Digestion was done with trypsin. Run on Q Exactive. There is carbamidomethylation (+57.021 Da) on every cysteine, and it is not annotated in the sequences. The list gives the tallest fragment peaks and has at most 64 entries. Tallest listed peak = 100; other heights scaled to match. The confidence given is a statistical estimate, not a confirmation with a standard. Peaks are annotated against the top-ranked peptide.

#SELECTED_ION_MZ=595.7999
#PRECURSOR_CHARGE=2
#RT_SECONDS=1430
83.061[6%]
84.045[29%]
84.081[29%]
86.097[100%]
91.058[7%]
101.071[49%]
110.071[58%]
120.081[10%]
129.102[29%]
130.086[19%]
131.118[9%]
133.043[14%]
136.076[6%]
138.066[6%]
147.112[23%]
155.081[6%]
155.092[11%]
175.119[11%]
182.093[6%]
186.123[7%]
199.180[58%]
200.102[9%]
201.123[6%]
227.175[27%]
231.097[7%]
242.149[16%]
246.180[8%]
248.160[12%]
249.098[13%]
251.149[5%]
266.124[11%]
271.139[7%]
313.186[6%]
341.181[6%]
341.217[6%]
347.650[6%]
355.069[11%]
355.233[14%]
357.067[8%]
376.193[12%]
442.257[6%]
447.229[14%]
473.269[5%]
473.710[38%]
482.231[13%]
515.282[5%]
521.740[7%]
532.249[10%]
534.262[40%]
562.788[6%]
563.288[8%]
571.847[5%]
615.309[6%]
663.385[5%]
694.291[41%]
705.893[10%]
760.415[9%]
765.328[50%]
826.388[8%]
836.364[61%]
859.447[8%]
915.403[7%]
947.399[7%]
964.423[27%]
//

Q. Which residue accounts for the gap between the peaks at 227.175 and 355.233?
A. The observed gap, 128.058, agrees with the residue mass of glutamine (Q), 128.059.

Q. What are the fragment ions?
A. 175.119 = y1+ | 376.193 = y3+ | 447.229 = y4+ | 534.262 = y5+ | 694.291 = y6+ | 347.650 = y6++ | 765.328 = y7+ | 836.364 = y8+ | 964.423 = y9+ | 227.175 = b2+ | 355.233 = b3+ | 947.399 = y9-NH3+ | 473.710 = y9-H2O++ | 199.180 = a2+ | 200.102 = int(QA) | 242.149 = int(LQ) | 271.139 = int(QAA) | 313.186 = int(LQA) | 84.045 = immonium Q-NH3 | 86.097 = immonium L/I | 101.071 = immonium Q | 133.043 = immonium C(cam)

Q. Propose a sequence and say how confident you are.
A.
1) LLQAACSASNR: 99%